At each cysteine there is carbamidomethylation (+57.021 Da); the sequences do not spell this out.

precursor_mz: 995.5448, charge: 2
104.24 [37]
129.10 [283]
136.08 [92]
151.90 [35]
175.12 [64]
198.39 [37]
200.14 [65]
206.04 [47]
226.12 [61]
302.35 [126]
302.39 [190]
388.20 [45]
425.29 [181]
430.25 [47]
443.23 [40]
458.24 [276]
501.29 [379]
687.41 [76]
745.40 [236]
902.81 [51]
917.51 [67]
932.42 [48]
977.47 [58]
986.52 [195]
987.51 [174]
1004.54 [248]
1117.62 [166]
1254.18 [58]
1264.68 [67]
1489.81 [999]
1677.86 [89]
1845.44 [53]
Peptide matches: {"AKLGMPQFLSTEAQSLLR": "99%"}
Modifications: none | Precursor error: +1.7 ppm | Intensity explained: 63% | Protein: Ribosomal protein S6 kinase alpha-1 (RPS6KA1, Q15418) | Position in protein: 277-294 | Organism: Homo sapiens | Order taken from the database: A1-K2, G4-M5, P6-Q7, T11-E12, A13-L17
Peak assignments: 175.12 y(1) +R, 687.41 y(6), 917.51 y(8) +TE, 1004.54 y(9) +S, 1117.62 y(10) +L, 1264.68 y(11) +F, 1489.81 y(13) +PQ, 745.40 y(13)^2, 1677.86 y(15) +GM, 200.14 b(2) +AK, 501.29 b(5) +LGM, 987.51 y(9)-17, 986.52 parent-18^2, 226.12 internal-PQ

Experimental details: The specimen is from Homo sapiens. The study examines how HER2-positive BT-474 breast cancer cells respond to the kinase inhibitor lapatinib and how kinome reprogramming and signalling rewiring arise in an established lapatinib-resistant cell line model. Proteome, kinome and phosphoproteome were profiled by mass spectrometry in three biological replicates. Sample details: material: cultured breast cancer cells. Digestion enzyme: trypsin. MS2 fragmentation method: HCD.